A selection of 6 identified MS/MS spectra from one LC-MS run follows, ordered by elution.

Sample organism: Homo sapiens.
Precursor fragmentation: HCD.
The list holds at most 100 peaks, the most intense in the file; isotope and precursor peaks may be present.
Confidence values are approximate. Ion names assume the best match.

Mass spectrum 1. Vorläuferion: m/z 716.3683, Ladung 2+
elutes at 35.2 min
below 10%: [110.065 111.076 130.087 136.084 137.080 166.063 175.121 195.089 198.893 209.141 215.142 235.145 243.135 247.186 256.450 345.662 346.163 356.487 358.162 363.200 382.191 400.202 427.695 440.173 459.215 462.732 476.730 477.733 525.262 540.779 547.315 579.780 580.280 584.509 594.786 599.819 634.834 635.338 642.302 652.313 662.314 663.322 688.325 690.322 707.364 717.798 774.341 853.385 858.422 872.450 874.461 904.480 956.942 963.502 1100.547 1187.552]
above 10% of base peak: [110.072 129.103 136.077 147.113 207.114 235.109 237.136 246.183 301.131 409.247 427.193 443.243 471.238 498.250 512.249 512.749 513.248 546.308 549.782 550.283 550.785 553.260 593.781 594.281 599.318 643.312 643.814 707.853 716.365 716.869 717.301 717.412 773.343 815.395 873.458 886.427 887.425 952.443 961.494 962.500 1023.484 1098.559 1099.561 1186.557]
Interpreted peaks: {"110.072": "immonium H", "111.076": "immonium H isotope", "129.103": "y1-H2O", "130.087": "y1-NH3", "136.077": "immonium Y", "137.080": "immonium Y isotope", "147.113": "y1", "195.089": "internal-HG", "207.114": "a2", "209.141": "internal-VH-CO", "235.109": "b2", "237.136": "internal-VH", "246.183": "y2", "247.186": "y2 isotope", "301.131": "internal-HY", "382.191": "internal-MLH", "400.202": "internal-HYV", "409.247": "y3", "440.173": "internal-HGNM", "443.243": "a4", "471.238": "b4", "512.249": "b9++", "512.749": "b9++ isotope", "513.248": "b9++ 2nd isotope", "546.308": "y4", "547.315": "y4 isotope", "549.782": "y9++", "550.283": "y9++ isotope", "550.785": "y9++ 2nd isotope", "593.781": "b10++", "594.281": "b10++ isotope", "594.786": "b10++ 2nd isotope", "599.318": "y10++", "599.819": "y10++ isotope", "634.834": "y11++", "635.338": "y11++ isotope", "642.302": "b6", "643.312": "b11++", "643.814": "b11++ isotope", "707.364": "parent-H2O++", "707.853": "parent-NH3++", "716.365": "parent++", "716.869": "parent++ isotope", "773.343": "b7", "774.341": "b7 isotope", "886.427": "b8", "887.425": "b8 isotope", "904.480": "y7", "961.494": "y8", "962.500": "y8 isotope", "963.502": "y8 2nd isotope", "1023.484": "b9", "1098.559": "y9", "1099.561": "y9 isotope", "1186.557": "b10", "1187.552": "b10 isotope"}
ID: YAVHGNMLHYVK - very strong
Theoretical neutral mass: 1430.7129 Da | Share of listed intensity explained: 79% | Cleavages seen: 11 of 11 | Protein match: Coatomer subunit alpha (COPA, P53621) | Protein's organism: Homo sapiens | Observed mass: 1430.722 Da | Residues whose order the peaks leave open: none

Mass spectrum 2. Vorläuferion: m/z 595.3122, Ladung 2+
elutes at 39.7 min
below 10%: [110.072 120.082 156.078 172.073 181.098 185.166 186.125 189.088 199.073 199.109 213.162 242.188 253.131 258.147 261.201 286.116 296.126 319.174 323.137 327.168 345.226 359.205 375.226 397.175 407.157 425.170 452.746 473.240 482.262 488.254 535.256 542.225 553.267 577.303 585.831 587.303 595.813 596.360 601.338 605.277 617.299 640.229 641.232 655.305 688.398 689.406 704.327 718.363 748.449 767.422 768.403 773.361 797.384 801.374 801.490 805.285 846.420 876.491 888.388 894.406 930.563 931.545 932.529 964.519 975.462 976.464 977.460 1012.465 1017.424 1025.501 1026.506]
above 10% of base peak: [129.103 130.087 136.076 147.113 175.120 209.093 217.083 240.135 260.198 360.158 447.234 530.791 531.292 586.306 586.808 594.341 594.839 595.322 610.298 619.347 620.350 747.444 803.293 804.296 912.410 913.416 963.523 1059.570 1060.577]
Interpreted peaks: {"120.082": "immonium F", "129.103": "y1-H2O", "130.087": "y1-NH3", "147.113": "y1", "189.088": "internal-SE-CO", "199.073": "internal-SE-H2O", "199.109": "a2", "209.093": "b2-H2O", "217.083": "internal-SE", "240.135": "internal-EK-H2O", "242.188": "y2-H2O", "258.147": "internal-EK", "260.198": "y2", "261.201": "y2 isotope", "296.126": "b3-H2O", "360.158": "internal-PFD", "375.226": "y3", "425.170": "b4-H2O", "473.240": "internal-PFDL", "482.262": "y8++", "488.254": "internal-KPFD", "530.791": "y9++", "531.292": "y9++ isotope", "553.267": "b5-H2O", "586.306": "parent-H2O++", "586.808": "parent-H2O++ isotope", "601.338": "y5-H2O", "619.347": "y5", "620.350": "y5 isotope", "747.444": "y6", "748.449": "y6 isotope", "797.384": "b7-H2O", "876.491": "y7", "912.410": "b8-H2O", "913.416": "b8-H2O isotope", "963.523": "y8", "964.519": "y8 isotope", "1025.501": "b9-H2O", "1026.506": "b9-H2O isotope"}
ID: EPSEKPFDLK - very strong
Theoretical neutral mass: 1188.6027 Da | Share of listed intensity explained: 63% | Cleavages seen: 8 of 9 | Protein match: Coatomer subunit gamma-1 (COPG1, Q9Y678) | Protein's organism: Homo sapiens | Observed mass: 1188.610 Da | Residues whose order the peaks leave open: P6-F7

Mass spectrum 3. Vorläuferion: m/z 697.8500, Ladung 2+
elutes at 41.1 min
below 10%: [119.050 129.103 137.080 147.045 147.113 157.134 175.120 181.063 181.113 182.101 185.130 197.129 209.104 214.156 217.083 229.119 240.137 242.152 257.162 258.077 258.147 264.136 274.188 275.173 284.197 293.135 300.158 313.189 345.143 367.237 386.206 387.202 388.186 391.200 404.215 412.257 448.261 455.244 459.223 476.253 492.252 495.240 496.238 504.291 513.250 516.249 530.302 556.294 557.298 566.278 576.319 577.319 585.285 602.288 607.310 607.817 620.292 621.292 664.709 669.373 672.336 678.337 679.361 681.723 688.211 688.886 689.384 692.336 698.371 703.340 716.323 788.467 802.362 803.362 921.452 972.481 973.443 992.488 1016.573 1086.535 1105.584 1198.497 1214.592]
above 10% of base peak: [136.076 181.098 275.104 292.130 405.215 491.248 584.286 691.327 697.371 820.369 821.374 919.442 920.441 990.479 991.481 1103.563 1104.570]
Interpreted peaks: {"129.103": "y1-H2O", "136.076": "immonium Y", "137.080": "immonium Y isotope", "147.113": "y1", "157.134": "internal-LA-CO", "185.130": "internal-LA", "214.156": "internal-QL-CO", "217.083": "internal-ES", "229.119": "internal-VE", "242.152": "internal-QL", "257.162": "y2-H2O", "258.147": "y2-NH3", "264.136": "a2", "275.104": "b2-NH3", "275.173": "y2", "284.197": "internal-LAV", "292.130": "b2", "293.135": "b2 isotope", "300.158": "internal-AVE", "313.189": "internal-QLA", "345.143": "internal-SEQ", "386.206": "y3-H2O", "387.202": "b3-H2O", "388.186": "b3-NH3", "404.215": "y3", "405.215": "b3", "412.257": "internal-QLAV", "448.261": "a4", "459.223": "b4-NH3", "476.253": "b4", "491.248": "y4", "492.252": "y4 isotope", "607.310": "y11-H2O++", "607.817": "y11-H2O++ isotope", "620.292": "y5", "621.292": "y5 isotope", "691.327": "y6", "692.336": "y6 isotope", "802.362": "y7-H2O", "803.362": "y7-H2O isotope", "820.369": "y7", "821.374": "y7 isotope", "919.442": "y8", "920.441": "y8 isotope", "921.452": "y8 2nd isotope", "973.443": "y9-NH3", "990.479": "y9", "991.481": "y9 isotope", "992.488": "y9 2nd isotope", "1086.535": "y10-NH3", "1103.563": "y10", "1104.570": "y10 isotope", "1214.592": "y11-NH3"}
ID: YQLAVEAESEQK - very strong
Theoretical neutral mass: 1393.6725 Da | Share of listed intensity explained: 79% | Cleavages seen: 10 of 11 | Protein match: Coatomer subunit beta' (COPB2, P35606) | Protein's organism: Homo sapiens | Observed mass: 1393.685 Da | Residues whose order the peaks leave open: Y1-Q2

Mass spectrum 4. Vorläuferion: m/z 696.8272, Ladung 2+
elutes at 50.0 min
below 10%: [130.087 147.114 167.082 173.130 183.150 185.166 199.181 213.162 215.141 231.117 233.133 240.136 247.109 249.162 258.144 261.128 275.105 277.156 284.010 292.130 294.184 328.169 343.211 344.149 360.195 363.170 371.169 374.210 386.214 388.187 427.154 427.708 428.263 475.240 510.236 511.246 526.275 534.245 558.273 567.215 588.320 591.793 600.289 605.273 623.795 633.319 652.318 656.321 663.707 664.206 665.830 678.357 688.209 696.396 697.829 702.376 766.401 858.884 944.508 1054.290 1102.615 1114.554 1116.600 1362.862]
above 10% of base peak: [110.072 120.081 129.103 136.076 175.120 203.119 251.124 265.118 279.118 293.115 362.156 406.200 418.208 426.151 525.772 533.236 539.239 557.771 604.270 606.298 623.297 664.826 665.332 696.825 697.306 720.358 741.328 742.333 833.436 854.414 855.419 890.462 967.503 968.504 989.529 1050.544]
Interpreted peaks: {"110.072": "immonium H", "120.081": "immonium F", "175.120": "y1", "233.133": "internal-M[+15.9949]L-CO", "251.124": "a2", "261.128": "internal-M[+15.9949]L", "279.118": "b2", "362.156": "b3-CH4SO", "371.169": "y6++", "374.210": "internal-M[+15.9949]LI", "418.208": "y3", "426.151": "b3", "427.154": "b3 isotope", "427.708": "y7++", "475.240": "b4-CH4SO", "511.246": "a4", "525.772": "y9-CH4SO++", "526.275": "y9-CH4SO++ isotope", "533.236": "y4", "539.239": "b4", "557.771": "y9++", "558.273": "y9++ isotope", "588.320": "b5-CH4SO", "604.270": "y5", "605.273": "y5 isotope", "623.297": "y10++", "623.795": "y10++ isotope", "652.318": "b5", "664.826": "parent-CH4SO++", "665.332": "parent-CH4SO++ isotope", "665.830": "parent-CH4SO++ 2nd isotope", "696.825": "parent++", "741.328": "y6", "742.333": "y6 isotope", "854.414": "y7", "855.419": "y7 isotope", "967.503": "y8", "968.504": "y8 isotope", "1050.544": "y9-CH4SO"}
ID: FMM[+15.9949]LIHADQDR - very strong
Theoretical neutral mass: 1391.6326 Da | Share of listed intensity explained: 60% | Cleavages seen: 9 of 10 | Protein match: Coatomer subunit beta (COPB1, P53618) | Protein's organism: Homo sapiens | Observed mass: 1391.640 Da | Residues whose order the peaks leave open: Q9-D10

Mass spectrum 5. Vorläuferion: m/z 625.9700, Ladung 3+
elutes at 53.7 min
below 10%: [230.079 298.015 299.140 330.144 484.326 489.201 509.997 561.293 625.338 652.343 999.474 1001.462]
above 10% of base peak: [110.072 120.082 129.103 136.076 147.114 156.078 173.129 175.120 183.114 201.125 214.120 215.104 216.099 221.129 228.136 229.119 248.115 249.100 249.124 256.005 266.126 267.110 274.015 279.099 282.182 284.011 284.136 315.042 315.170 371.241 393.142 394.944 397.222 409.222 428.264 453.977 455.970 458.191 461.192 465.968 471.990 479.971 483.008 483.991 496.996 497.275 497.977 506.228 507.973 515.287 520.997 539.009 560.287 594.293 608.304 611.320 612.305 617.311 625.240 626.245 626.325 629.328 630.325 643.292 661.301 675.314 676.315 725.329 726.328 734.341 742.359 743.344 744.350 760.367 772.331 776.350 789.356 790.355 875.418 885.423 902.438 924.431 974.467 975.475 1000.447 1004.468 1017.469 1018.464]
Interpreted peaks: {"110.072": "immonium H", "136.076": "immonium Y", "156.078": "y1", "173.129": "a2", "183.114": "b2-H2O", "201.125": "b2", "214.120": "internal-VN", "215.104": "internal-VD", "216.099": "internal-NT", "228.136": "internal-LN", "229.119": "internal-DL", "230.079": "internal-ND", "266.126": "y2-H2O", "267.110": "y2-NH3", "279.099": "internal-DY", "282.182": "b3-H2O", "284.136": "y2", "315.170": "internal-TVN", "330.144": "internal-NTN", "393.142": "internal-NDY", "397.222": "y3", "458.191": "internal-DLND", "497.275": "b5-H2O", "506.228": "internal-LNDY", "515.287": "b5", "560.287": "y4", "561.293": "y4 isotope", "611.320": "b6-H2O", "612.305": "b6-NH3", "629.328": "b6", "675.314": "y5", "676.315": "y5 isotope", "742.359": "b7-H2O", "743.344": "b7-NH3", "744.350": "b7-NH3 isotope", "760.367": "b7", "772.331": "y6-NH3", "789.356": "y6", "790.355": "y6 isotope", "885.423": "y7-NH3", "902.438": "y7", "974.467": "b9", "975.475": "b9 isotope", "1000.447": "y8-NH3", "1017.469": "y8", "1018.464": "y8 isotope"}
ID: VTVNTNMVDLNDYLQH - very strong
Theoretical neutral mass: 1874.8833 Da | Share of listed intensity explained: 54% | Cleavages seen: 12 of 15 | Protein match: Coatomer subunit beta (COPB1, P53618) | Protein's organism: Homo sapiens | Observed mass: 1874.888 Da | Residues whose order the peaks leave open: V1-T2, V3-T5

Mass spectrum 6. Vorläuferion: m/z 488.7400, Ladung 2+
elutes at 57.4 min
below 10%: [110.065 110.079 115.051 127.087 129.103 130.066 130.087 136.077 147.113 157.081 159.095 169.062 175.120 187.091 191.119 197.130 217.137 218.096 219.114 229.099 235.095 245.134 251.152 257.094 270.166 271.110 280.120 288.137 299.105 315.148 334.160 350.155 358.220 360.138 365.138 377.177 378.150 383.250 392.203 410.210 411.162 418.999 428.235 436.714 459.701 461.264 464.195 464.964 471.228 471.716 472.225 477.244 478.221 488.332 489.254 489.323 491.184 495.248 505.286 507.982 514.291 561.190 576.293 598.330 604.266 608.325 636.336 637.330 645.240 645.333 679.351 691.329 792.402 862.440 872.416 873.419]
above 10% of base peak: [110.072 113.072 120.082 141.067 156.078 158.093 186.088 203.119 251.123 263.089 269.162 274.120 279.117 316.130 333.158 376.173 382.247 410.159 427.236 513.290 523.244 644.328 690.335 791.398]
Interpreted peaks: {"110.072": "immonium H", "120.082": "immonium F", "156.078": "y1", "157.081": "y1 isotope", "158.093": "a2", "159.095": "a2 isotope", "169.062": "b2-NH3", "186.088": "b2", "187.091": "b2 isotope", "191.119": "internal-AF-CO", "217.137": "internal-ML-CO", "219.114": "internal-AF", "235.095": "internal-MM-CO", "245.134": "internal-ML", "251.123": "internal-FM-CO", "251.152": "y2-H2O", "263.089": "internal-MM", "269.162": "y2", "270.166": "y2 isotope", "279.117": "internal-FM", "280.120": "internal-FM isotope", "315.148": "b3-H2O", "316.130": "b3-NH3", "333.158": "b3", "334.160": "b3 isotope", "350.155": "internal-AFM", "358.220": "internal-MLI", "376.173": "internal-MML", "377.177": "internal-MML isotope", "382.247": "y3", "383.250": "y3 isotope", "410.159": "internal-FMM", "411.162": "internal-FMM isotope", "464.195": "b4", "513.290": "y4", "514.291": "y4 isotope", "523.244": "internal-FMML", "644.328": "y5", "645.333": "y5 isotope", "791.398": "y6", "792.402": "y6 isotope", "862.440": "y7"}
ID: NAFMMLIH - strong
Theoretical neutral mass: 975.4670 Da | Share of listed intensity explained: 72% | Cleavages seen: 7 of 7 | Protein match: Coatomer subunit beta (COPB1, P53618) | Protein's organism: Homo sapiens | Observed mass: 975.465 Da | Residues whose order the peaks leave open: none